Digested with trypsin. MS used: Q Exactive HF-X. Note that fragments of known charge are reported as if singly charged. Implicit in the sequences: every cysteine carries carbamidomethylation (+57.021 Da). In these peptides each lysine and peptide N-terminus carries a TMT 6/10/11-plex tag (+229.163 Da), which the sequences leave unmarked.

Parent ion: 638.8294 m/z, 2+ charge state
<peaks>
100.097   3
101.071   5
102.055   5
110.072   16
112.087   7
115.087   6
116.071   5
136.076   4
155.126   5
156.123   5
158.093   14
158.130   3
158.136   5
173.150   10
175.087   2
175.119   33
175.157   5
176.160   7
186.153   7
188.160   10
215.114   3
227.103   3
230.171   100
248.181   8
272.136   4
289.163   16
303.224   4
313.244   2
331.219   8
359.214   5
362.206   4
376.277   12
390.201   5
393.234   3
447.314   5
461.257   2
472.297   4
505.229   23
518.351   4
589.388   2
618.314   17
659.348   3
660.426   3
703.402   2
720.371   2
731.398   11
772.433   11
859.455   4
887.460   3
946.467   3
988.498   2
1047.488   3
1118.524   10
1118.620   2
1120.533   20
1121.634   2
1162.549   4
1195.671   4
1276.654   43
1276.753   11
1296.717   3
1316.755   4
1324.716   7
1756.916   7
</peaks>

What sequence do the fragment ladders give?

The 2+ precursor at m/z 638.8294 corresponds to a neutral mass of 1275.644 Da.

For the y series, read from the C-terminus and start from water plus a proton (19.018):
y1 175.119: +156.101 = R
y(n) 289.163: +114.044 = tentatively N, or G + G
y(n) 659.348: +370.185 = residues not identified by this step
y(n) 772.433: +113.085 = L/I
y(n) 887.460: +115.027 = D
Subtracting the last y ion from MH+: 389.19 = C(+57.02) with the terminal +229.16

Take a proton (1.007) as the start and read the b series from the N-terminus:
b1 390.201: +389.194 = C(+57.02) with the terminal +229.16
b2 505.229: +115.028 = D
b3 618.314: +113.085 = L/I
b4 731.398: +113.084 = L/I
b5 859.455: +128.057 = Q
b6 988.498: +129.043 = E
Remainder from the last b ion to MH+ minus water: 270.14 = a gap that could be N + R

Reading, N- to C-terminus: CDLLQE(114.044 Da)R (unresolved stretches are given as masses). L = Leu or Ile.

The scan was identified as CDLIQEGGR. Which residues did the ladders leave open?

Gap 114.044 -> GG (114.043)
The peptide's calculated mass is 1275.644 Da.

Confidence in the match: confident
Identified fragments:
ion	m/z
imm. Q	101.071
imm. E	102.055
imm. R-NH3	112.087
y1-NH3	158.093
y1	175.119
y2-NH3	215.114
tag ion	230.171
y3-NH3	272.136
y3	289.163
a1	362.206
b1	390.201
b2	505.229
b3	618.314
y6	659.348
a4	703.402
b4	731.398
y7	772.433
b5	859.455
y8	887.460
b6	988.498
prec	1276.654